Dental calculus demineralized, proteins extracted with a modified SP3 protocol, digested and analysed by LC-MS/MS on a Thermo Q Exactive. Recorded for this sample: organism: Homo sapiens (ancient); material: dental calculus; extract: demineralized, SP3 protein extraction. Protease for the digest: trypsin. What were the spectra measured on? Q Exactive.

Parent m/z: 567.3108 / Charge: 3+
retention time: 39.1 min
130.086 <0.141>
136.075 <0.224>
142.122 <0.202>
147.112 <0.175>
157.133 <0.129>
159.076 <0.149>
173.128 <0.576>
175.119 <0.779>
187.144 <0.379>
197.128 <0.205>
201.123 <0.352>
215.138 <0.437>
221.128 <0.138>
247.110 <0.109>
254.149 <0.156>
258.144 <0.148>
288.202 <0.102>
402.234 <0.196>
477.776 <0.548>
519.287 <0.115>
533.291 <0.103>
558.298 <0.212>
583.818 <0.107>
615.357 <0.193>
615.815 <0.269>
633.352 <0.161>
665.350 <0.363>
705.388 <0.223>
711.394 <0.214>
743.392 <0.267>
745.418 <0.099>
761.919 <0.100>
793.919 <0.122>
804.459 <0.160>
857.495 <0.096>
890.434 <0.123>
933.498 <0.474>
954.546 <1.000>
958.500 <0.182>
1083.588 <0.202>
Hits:
1) LTGVVM(ox)EPGGKGVNVAR | 99%
Elemental formula: C72H126N22O23S; Calculated monoisotopic mass: 1698.9087 Da; Error: +1.1 ppm; Order taken from the database: G3-V4, G9-K11, G12-A16
Peak annotations: 159.076 = int(TG) | 175.119 = y1 | 187.144 = a2 | 197.128 = b2-H2O | 215.138 = b2 | 247.110 = int(VM(ox)) | 254.149 = b3-H2O | 258.144 = int(TGV) | 477.776 = y10++ | 533.291 = y11-H2O++ | 583.818 = y12-CH4SO++ | 615.357 = y6 | 615.815 = y12++ | 633.352 = y13-CH4SO++ | 665.350 = y13++ | 711.394 = y15-CH4SO++ | 743.392 = y15++ | 761.919 = y16-CH4SO++ | 793.919 = y16++ | 857.495 = y9 | 954.546 = y10 | 1083.588 = y11